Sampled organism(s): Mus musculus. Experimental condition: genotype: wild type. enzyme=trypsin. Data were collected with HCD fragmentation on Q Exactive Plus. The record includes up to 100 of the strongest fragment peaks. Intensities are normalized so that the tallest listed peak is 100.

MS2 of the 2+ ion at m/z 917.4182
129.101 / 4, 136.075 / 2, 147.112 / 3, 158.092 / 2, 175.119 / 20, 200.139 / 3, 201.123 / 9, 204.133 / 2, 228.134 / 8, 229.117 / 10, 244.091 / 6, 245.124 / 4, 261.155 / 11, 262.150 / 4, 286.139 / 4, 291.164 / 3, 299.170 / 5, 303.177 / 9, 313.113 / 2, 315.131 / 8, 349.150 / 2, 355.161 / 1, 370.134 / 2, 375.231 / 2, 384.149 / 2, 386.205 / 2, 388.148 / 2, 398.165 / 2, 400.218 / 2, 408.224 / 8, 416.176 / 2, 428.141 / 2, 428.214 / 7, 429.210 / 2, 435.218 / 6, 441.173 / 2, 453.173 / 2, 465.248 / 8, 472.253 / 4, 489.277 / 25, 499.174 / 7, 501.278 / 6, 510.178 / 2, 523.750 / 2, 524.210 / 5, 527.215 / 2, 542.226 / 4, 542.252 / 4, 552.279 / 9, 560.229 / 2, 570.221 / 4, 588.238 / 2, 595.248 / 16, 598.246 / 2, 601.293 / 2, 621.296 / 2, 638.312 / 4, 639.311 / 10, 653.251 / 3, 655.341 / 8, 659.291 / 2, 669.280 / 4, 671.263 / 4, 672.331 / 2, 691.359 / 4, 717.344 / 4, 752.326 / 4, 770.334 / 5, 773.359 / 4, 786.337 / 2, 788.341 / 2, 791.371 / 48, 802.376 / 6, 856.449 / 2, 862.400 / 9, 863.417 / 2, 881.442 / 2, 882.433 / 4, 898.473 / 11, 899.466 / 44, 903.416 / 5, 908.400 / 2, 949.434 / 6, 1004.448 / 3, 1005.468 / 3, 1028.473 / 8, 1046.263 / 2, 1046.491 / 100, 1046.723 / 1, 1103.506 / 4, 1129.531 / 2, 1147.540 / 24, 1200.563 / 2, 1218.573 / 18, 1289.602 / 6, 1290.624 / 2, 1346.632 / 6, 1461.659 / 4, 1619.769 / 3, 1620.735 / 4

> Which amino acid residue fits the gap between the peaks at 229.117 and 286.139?
Here the gap is 57.022, a match for glycine (G) with its residue mass of 57.021.

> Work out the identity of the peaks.
147.11 is y1 +K | 291.16 is y3 +GS | 435.22 is y5 +GS | 595.25 is y6 +C(cam) | 791.37 is y8 +PV | 862.40 is y9 +A | 949.43 is y10 +S | 1046.49 is y11 +P | 523.75 is y11(2+) | 1147.54 is y12 +T | 1218.57 is y13 +A | 1289.60 is y14 +A | 1346.63 is y15 +G | 1461.66 is y16 +N(deam) | 229.12 is b2 +VE | 286.14 is b3 +G | 788.34 is b9 | 129.10 is y1-H2O | 773.36 is y8-H2O | 1028.47 is y11-H2O | 1129.53 is y12-H2O | 1200.56 is y13-H2O | 355.16 is b4-H2O | 527.22 is b6-H2O | 598.25 is b7-H2O | 669.28 is b8-H2O | 770.33 is b9-H2O | 201.12 is a2 | 908.40 is parent-H2O(2+) | 244.09 is int(N(deam)GA) | 315.13 is int(N(deam)GAA)

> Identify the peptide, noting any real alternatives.
VEGSN(deam)GAATPSAPVC(cam)GSGSK (prob. 99%)